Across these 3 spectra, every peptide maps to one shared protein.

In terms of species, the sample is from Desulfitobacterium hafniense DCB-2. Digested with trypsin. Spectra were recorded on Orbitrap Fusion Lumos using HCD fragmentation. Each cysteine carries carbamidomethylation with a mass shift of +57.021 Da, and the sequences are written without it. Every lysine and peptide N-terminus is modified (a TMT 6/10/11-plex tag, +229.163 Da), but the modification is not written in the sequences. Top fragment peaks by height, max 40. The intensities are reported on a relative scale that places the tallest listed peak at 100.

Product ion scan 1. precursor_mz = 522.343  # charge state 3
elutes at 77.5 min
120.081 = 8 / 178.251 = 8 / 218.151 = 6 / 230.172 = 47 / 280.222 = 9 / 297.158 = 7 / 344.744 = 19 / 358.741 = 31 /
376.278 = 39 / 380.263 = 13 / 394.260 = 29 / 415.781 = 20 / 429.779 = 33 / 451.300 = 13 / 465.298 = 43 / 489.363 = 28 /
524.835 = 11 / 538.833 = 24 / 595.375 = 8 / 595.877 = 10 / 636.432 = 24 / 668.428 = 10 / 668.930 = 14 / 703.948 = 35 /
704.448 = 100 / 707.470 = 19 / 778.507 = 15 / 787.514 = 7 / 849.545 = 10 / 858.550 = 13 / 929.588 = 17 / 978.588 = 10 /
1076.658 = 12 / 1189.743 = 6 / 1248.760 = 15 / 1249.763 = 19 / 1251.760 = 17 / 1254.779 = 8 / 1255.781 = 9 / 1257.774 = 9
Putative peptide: KEAAAFLK (99%)
Ions assigned:
120.081 = 8 imm. F / 178.251 = 8 ? / 218.151 = 6 ? / 230.172 = 47 cleaved tag / 280.222 = 9 ? / 297.158 = 7 ? / 344.744 = 19 ? / 358.741 = 31 b2++ /
376.278 = 39 y1 / 380.263 = 13 ? / 394.260 = 29 b3++ / 415.781 = 20 ? / 429.779 = 33 b4++ / 451.300 = 13 ? / 465.298 = 43 b5++ / 489.363 = 28 y2 /
524.835 = 11 ? / 538.833 = 24 b6++ / 595.375 = 8 b7++ / 595.877 = 10 b7++ M+1 / 636.432 = 24 y3 / 668.428 = 10 ? / 668.930 = 14 ? / 703.948 = 35 ? /
704.448 = 100 ? / 707.470 = 19 y4 / 778.507 = 15 y5 / 787.514 = 7 b3 / 849.545 = 10 y6 / 858.550 = 13 b4 / 929.588 = 17 b5 / 978.588 = 10 y7 /
1076.658 = 12 b6 / 1189.743 = 6 b7 / 1248.760 = 15 ? / 1249.763 = 19 ? / 1251.760 = 17 ? / 1254.779 = 8 ? / 1255.781 = 9 ? / 1257.774 = 9 ?

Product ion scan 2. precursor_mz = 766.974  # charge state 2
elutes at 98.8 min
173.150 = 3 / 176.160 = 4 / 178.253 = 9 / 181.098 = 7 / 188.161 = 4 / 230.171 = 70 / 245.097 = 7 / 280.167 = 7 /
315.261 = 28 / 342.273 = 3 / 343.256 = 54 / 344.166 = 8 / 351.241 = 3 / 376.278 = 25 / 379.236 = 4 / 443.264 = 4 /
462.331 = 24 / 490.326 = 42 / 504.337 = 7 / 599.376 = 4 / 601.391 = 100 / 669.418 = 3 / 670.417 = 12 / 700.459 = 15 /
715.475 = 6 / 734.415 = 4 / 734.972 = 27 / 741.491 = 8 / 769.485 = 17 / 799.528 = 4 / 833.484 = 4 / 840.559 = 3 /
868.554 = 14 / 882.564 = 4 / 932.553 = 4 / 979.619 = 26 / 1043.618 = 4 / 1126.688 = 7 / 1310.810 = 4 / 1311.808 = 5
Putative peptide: LFPM(+15.99)VVPQK (99%)
Ions assigned:
173.150 = 3 ? / 176.160 = 4 ? / 178.253 = 9 ? / 181.098 = 7 ? / 188.161 = 4 ? / 230.171 = 70 cleaved tag / 245.097 = 7 int PM(+15.99) / 280.167 = 7 ? /
315.261 = 28 a1 / 342.273 = 3 ? / 343.256 = 54 b1 / 344.166 = 8 int PM(+15.99)V / 351.241 = 3 ? / 376.278 = 25 y1 / 379.236 = 4 ? / 443.264 = 4 ? /
462.331 = 24 a2 / 490.326 = 42 b2 / 504.337 = 7 y2 / 599.376 = 4 ? / 601.391 = 100 y3 / 669.418 = 3 ? / 670.417 = 12 b4-CH4SO / 700.459 = 15 y4 /
715.475 = 6 ? / 734.415 = 4 b4 / 734.972 = 27 p-CH4SO++ / 741.491 = 8 ? / 769.485 = 17 b5-CH4SO / 799.528 = 4 y5 / 833.484 = 4 b5 / 840.559 = 3 ? /
868.554 = 14 b6-CH4SO / 882.564 = 4 y6-CH4SO / 932.553 = 4 b6 / 979.619 = 26 y7-CH4SO / 1043.618 = 4 y7 / 1126.688 = 7 y8-CH4SO / 1310.810 = 4 ? / 1311.808 = 5 ?

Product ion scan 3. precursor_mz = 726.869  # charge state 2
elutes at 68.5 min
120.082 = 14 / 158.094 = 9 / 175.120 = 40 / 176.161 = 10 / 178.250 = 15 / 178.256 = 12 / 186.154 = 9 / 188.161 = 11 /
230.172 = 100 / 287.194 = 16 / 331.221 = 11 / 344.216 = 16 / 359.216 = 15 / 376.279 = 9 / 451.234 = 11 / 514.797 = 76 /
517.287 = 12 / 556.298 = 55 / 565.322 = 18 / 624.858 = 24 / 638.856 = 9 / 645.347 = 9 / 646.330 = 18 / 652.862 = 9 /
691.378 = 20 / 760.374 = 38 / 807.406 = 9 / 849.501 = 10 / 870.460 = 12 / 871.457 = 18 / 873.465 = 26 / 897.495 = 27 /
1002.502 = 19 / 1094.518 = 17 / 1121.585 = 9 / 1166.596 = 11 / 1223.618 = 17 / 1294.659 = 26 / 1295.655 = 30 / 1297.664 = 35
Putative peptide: EASENLEFER (99%)
Ions assigned:
120.082 = 14 imm. F / 158.094 = 9 y1-NH3 / 175.120 = 40 y1 / 176.161 = 10 ? / 178.250 = 15 ? / 178.256 = 12 ? / 186.154 = 9 ? / 188.161 = 11 ? /
230.172 = 100 cleaved tag / 287.194 = 16 ? / 331.221 = 11 a1 / 344.216 = 16 ? / 359.216 = 15 b1 / 376.279 = 9 ? / 451.234 = 11 y3 / 514.797 = 76 ? /
517.287 = 12 b3 / 556.298 = 55 ? / 565.322 = 18 ? / 624.858 = 24 ? / 638.856 = 9 ? / 645.347 = 9 ? / 646.330 = 18 b4 / 652.862 = 9 ? /
691.378 = 20 ? / 760.374 = 38 b5 / 807.406 = 9 y6 / 849.501 = 10 ? / 870.460 = 12 ? / 871.457 = 18 ? / 873.465 = 26 b6 / 897.495 = 27 ? /
1002.502 = 19 b7 / 1094.518 = 17 y9 / 1121.585 = 9 ? / 1166.596 = 11 ? / 1223.618 = 17 ? / 1294.659 = 26 ? / 1295.655 = 30 ? / 1297.664 = 35 ?

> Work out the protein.
UvrABC system protein C (uvrC, Q24WC0).

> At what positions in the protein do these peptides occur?
KEAAAFLK (200-207), EASENLEFER (223-232), LFPMVVPQK (333-341).

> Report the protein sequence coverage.
They cover 27 of 607 residues (4%).